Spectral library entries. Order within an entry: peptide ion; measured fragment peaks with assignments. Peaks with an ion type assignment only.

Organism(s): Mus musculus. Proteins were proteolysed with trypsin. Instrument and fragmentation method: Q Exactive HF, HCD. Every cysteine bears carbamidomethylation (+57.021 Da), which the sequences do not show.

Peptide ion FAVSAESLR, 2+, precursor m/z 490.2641
120.081 100 F immonium
662.348 60 y6
86.097 52 L/I immonium
191.118 48 a2
219.113 47 b2
761.416 42 y7
72.082 37 V immonium
175.119 21 y1
575.315 17 y5
832.451 11 y8
102.056 11 E immonium
84.045 10 E-H2O immonium
504.276 8 y4
288.204 7 y2
375.237 6 y3
Posterior probability: 99%